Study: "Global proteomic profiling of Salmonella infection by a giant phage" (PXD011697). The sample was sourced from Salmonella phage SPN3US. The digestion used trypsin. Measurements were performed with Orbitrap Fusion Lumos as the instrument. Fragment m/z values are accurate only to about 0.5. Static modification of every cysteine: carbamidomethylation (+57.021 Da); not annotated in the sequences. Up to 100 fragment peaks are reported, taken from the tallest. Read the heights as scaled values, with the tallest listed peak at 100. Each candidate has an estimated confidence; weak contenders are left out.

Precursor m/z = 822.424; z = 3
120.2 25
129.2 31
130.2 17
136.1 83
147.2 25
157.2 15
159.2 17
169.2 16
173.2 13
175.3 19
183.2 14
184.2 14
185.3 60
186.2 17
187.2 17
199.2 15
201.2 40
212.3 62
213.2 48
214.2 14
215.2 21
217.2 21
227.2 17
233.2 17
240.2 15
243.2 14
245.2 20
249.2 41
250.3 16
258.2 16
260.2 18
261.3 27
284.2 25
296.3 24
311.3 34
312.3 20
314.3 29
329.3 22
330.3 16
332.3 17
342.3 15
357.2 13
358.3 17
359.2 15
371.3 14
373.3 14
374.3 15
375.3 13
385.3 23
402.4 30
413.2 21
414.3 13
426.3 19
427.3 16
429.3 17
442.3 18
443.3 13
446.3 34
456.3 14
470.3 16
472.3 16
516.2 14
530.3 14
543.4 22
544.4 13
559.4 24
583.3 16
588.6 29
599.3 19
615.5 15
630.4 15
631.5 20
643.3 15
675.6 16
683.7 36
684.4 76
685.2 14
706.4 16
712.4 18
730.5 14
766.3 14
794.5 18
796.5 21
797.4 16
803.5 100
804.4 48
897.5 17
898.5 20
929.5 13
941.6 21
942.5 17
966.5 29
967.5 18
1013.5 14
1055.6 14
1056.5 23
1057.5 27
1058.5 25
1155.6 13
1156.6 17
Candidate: VLTSDTLQAELAEQYPFLNANK (0.99)
Modified residues: none
Share of listed intensity explained: 30%
Bond coverage: 13 of 21
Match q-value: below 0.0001
Precursor neutral mass: 2464.250 Da
Matched peaks:
y1: 147.2
y2: 261.3
y3: 332.3
y4: 446.3
y5: 559.4
y6: 706.4
y7: 803.5
y7^2: 402.4
y8: 966.5
b3: 314.3
b4^2: 201.2
b5: 516.2
b7: 730.5
b9: 929.5
y1-H2O: 129.2
y2-H2O: 243.2
b6-H2O: 599.3
a2: 185.3
a4: 373.3
imm. F: 120.2
imm. Y: 136.1
y8+i: 967.5